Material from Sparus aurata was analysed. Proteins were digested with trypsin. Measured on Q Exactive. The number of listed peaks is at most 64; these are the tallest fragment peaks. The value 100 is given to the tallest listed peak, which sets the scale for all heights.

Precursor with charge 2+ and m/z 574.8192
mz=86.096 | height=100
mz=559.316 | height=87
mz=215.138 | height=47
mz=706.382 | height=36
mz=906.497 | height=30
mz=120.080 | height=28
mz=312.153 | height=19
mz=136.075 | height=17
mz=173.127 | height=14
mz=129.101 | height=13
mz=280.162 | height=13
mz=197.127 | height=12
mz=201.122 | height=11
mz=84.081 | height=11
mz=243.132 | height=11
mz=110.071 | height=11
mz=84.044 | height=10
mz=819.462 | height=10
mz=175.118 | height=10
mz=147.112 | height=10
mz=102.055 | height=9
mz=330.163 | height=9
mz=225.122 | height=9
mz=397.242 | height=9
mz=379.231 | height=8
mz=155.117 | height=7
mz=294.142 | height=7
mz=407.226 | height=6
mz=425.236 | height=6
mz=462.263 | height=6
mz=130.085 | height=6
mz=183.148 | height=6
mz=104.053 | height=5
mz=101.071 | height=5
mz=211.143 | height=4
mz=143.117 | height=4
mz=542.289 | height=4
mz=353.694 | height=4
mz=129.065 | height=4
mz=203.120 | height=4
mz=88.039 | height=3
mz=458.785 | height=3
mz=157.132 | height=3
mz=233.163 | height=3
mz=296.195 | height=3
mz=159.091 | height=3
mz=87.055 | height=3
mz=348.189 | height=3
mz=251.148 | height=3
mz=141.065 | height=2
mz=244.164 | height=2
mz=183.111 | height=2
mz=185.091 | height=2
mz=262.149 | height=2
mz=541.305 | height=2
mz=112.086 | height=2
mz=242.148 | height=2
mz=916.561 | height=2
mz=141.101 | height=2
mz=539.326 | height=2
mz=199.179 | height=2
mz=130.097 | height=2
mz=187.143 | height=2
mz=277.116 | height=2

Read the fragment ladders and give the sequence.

The precursor ion at m/z 574.8192 carries charge 2+, so its neutral mass is 1147.624 Da.

y ladder, read from the C-terminal end, beginning with water plus a proton (19.018):
y1 175.118: +156.100 = R
y2 262.149: +87.031 = S
y4 462.263: +200.114 = a gap that may be L/I + S, or T + V (this step gives no order)
y5 559.316: +97.053 = P
y6 706.382: +147.066 = F
y7 819.462: +113.080 = L/I
y8 906.497: +87.035 = S
Mass difference, last y ion to MH+: 242.13 = a gap that may be E + L/I, or K + N (this step gives no order)

b ladder (N-terminus first), start = proton (1.007):
b2 243.132: +242.125 = a gap that may be E + L/I, or K + N (this step gives no order)
b3 330.163: +87.031 = S

That gives [242.125 Da]SLFP[200.114 Da]SR; these steps do not settle the rest. I and L are not distinguished.

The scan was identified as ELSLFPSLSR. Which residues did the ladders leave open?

242.125: EL, 242.127 by calculation
200.114: SL, 200.116 by calculation
The peptide's calculated mass is 1147.624 Da.

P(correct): 99%
What each peak is: 84.04 = immonium E-H2O, 86.10 = immonium L/I, 102.06 = a1, 112.09 = immonium R-NH3, 120.08 = immonium F, 173.13 = internal-LS-CO, 175.12 = y1, 183.11 = internal-LS-H2O, 185.09 = internal-PS, 201.12 = internal-LS, 215.14 = a2, 225.12 = b2-H2O, 243.13 = b2, 262.15 = y2, 280.16 = y5(2+), 312.15 = b3-H2O, 330.16 = b3, 348.19 = internal-SLF, 353.69 = y6(2+), 425.24 = b4-H2O, 462.26 = y4, 541.31 = y5-H2O, 542.29 = y5-NH3, 559.32 = y5, 706.38 = y6, 819.46 = y7, 906.50 = y8